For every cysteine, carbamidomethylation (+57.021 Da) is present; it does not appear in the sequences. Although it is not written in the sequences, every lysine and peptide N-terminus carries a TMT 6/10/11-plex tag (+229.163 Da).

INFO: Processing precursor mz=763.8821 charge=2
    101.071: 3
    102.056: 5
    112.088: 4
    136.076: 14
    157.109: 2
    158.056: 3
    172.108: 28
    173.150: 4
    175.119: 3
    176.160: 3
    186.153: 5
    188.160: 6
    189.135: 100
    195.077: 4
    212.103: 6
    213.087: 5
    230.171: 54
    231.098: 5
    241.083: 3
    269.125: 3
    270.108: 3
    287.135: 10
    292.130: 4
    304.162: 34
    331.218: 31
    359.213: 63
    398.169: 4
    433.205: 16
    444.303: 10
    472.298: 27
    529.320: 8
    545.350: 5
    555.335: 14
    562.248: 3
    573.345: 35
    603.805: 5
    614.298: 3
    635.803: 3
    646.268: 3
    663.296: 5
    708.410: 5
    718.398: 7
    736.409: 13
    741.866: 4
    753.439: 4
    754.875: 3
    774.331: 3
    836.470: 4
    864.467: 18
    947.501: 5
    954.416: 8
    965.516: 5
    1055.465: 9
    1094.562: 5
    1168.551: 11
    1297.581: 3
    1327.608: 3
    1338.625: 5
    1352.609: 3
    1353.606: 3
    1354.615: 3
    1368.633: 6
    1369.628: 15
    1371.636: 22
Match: ELTYQTEEDR[+14.0157] [strong, 90%]
Modified residues: methylation on R10; Theoretical neutral mass: 1525.7463 Da; Precursor mass error: +2.2 ppm; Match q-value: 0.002
Assignments:
y1: 189.135
y2: 304.162
y3: 433.205
y4: 562.248
y5: 663.296
y7: 954.416
y8: 1055.465
y9: 1168.551
b1: 359.213
b2: 472.298
b3: 573.345
b4: 736.409
b5: 864.467
b6: 965.516
b7: 1094.562
b9: 1338.625
y1-NH3: 172.108
y2-NH3: 287.135
y5-NH3: 646.268
y6-NH3: 774.331
b3-H2O: 555.335
b4-H2O: 718.398
b6-H2O: 947.501
a1: 331.218
a2: 444.303
a3: 545.350
a4: 708.410
a5: 836.470
prec-H2O^2+: 754.875
internal TE-H2O: 213.087
internal TE: 231.098
internal YQ: 292.130
imm Q: 101.071
imm E: 102.056
imm Y: 136.076
intact tag: 230.171

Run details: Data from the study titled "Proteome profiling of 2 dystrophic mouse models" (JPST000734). Source species: Mus musculus. The sample: strain: C57BL/6 background; material: tibialis anterior muscle; health: mixed: healthy and Duchenne muscular dystrophy models; multiplexed genotypes: wild type, mdx, mdx52 (3 mice each); fraction: IEF fraction 36. Proteolysis was carried out with trypsin. Acquisition details: instrument Q Exactive, fragmentation HCD.